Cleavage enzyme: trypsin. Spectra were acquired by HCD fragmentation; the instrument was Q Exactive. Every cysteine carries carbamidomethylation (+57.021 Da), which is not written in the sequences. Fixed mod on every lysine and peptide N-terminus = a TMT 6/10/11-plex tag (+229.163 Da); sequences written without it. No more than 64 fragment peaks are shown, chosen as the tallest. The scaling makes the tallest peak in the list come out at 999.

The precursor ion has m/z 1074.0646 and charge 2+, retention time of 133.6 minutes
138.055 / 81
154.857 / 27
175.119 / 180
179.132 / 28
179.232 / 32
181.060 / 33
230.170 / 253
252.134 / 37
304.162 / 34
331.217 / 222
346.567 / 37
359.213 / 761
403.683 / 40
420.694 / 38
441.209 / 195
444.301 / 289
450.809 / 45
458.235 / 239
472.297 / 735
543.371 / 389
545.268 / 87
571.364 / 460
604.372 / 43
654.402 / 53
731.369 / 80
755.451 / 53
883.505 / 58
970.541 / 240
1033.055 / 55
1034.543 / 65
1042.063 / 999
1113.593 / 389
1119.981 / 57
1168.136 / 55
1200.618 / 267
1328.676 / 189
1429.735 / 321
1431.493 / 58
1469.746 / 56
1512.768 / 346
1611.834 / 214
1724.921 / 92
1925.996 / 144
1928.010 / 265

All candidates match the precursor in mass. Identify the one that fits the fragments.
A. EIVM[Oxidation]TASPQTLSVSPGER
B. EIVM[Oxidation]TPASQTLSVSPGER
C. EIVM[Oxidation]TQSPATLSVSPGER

Option C. Tally of matched b and y ions: 10 for A, 10 for B and 13 for C.

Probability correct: 99%
Fragment ions:
y1 +R: 175.119
y2 +E: 304.162
y4 +PG: 458.235
y5 +S: 545.268
y7 +SV: 731.369
y11: 1113.593
y12 +S: 1200.618
y13 +Q: 1328.676
y14 +T: 1429.735
b1 +E: 359.213
b2 +I: 472.297
b3 +V: 571.364
b7: 1034.543
y4-NH3: 441.209
y15-CH4SO: 1512.768
y16-CH4SO: 1611.834
y17-CH4SO: 1724.921
b4-CH4SO: 654.402
b5-CH4SO: 755.451
b6-CH4SO: 883.505
b7-CH4SO: 970.541
a1: 331.217
a2: 444.301
a3: 543.371
p-CH4SO++: 1042.063
cleaved tag: 230.170